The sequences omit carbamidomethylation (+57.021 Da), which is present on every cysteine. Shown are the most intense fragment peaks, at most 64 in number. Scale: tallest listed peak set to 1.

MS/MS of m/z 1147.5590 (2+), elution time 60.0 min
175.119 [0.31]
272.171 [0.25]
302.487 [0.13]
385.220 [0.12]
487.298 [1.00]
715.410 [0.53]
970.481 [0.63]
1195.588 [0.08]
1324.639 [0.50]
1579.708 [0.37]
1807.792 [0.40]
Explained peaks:
y_1 +R: 175.119
y_5: 487.298
y_7 +LD: 715.410
y_11: 1195.588
y_12 +E: 1324.639
b_3 +RVE: 385.220
b_8: 970.481
b_13: 1579.708
Match: RVEHGYLDEYTTDLDAAVAR (confidence 90%)
Modifications: none
Elemental formula: C99H152N28O35
Monoisotopic mass: 2293.0975 Da
Mass error: +2.6 ppm
Matched intensity: 82%
Backbone bonds with an ion: 6 of 19
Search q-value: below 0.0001
Precursor neutral mass: 2293.103 Da
Residues whose order the peaks leave open: R1-E3, H4-D8, Y10-D13, L14-D15, A16-A19

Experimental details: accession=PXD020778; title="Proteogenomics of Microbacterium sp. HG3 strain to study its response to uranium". The biological material was derived from Microbacterium sp. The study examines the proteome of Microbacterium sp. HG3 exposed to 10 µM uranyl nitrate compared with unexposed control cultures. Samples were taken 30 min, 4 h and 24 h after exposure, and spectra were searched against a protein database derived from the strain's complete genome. Recorded for this sample: strain: HG3. Cleaved with trypsin. Spectra from Q Exactive HF.